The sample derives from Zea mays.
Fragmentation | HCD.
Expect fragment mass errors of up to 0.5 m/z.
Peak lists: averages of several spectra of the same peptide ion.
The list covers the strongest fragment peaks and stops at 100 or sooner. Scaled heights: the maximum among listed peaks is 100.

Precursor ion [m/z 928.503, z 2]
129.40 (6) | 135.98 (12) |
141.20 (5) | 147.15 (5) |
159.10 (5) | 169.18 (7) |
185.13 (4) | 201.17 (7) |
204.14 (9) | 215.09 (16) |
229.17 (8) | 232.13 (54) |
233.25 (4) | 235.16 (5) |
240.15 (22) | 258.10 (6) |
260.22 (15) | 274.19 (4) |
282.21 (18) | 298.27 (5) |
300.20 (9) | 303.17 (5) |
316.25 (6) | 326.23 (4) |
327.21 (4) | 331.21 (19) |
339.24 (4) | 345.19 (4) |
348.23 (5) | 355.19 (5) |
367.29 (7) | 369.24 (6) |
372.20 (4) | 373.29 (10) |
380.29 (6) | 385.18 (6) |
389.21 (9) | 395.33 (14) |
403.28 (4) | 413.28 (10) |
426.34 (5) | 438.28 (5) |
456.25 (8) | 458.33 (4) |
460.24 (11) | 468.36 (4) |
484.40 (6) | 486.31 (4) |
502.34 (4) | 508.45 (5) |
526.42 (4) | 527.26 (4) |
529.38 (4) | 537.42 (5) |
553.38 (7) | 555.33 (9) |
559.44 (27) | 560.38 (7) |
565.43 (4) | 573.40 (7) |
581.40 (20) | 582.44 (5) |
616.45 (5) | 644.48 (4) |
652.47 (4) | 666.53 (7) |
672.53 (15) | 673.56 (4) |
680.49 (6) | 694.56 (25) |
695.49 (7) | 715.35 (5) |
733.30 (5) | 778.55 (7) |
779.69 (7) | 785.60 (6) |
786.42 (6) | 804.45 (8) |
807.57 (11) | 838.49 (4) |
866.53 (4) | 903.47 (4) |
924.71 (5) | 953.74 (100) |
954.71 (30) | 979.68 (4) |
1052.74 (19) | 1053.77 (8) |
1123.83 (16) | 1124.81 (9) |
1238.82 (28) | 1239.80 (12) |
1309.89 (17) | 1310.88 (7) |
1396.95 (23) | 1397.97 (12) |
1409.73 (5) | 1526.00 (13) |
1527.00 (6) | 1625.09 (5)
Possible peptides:
#1 AC(cam)VESADAVPALLWLLK	near certain, 99%
Modifications: carbamidomethylation on C2; Elemental formula: C85H138N20O24S; Monoisotopic mass: 1854.9914 Da; Share of listed intensity explained: 55%; Bond coverage: 14 of 16; Residues the ladder does not order: A1-C2, P10-A11
Ion assignments:
147.15,y1+
260.22,y2+
373.29,y3+
559.44,y4+
672.53,y5+
785.60,y6+
953.74,y8+
1052.74,y9+
1123.83,y10+
1238.82,y11+
1309.89,y12+
1396.95,y13+
1526.00,y14+
1625.09,y15+
232.13,b2+
331.21,b3+
460.24,b4+
733.30,b7+
804.45,b8+
903.47,b9+
215.09,b2-NH3+
529.38,b5-H2O+
715.35,b7-H2O+
786.42,b8-H2O+
204.14,a2+
303.17,a3+
159.10,immonium W
560.38,y4+ M+1
673.56,y5+ M+1
954.71,y8+ M+1
1053.77,y9+ M+1
1124.81,y10+ M+1
1239.80,y11+ M+1
1310.88,y12+ M+1
1397.97,y13+ M+1
1527.00,y14+ M+1